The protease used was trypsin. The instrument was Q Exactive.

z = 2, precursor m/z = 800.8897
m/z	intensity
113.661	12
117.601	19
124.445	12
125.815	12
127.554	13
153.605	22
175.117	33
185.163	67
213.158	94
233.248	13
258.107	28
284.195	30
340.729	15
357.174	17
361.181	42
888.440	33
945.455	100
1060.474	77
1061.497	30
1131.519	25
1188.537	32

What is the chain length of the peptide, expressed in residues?
Residues: 16.

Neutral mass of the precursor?
The expression (m/z − 1.00728) × 2 evaluates to 1599.765 Da.

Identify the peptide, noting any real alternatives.
1. VLAEGAN[Deamidated]GPTTLDADR [almost certain]

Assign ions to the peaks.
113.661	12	?
117.601	19	?
124.445	12	?
125.815	12	?
127.554	13	?
153.605	22	?
175.117	33	y1
185.163	67	a2
213.158	94	b2
233.248	13	?
258.107	28	internal AEG
284.195	30	b3
340.729	15	?
357.174	17	internal GPTT
361.181	42	y3
888.440	33	y8
945.455	100	y9
1060.474	77	y10
1061.497	30	?
1131.519	25	y11
1188.537	32	y12

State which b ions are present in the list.
b2 and b3.

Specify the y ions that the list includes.
y1, y3, y8, y9, y10, y11 and y12.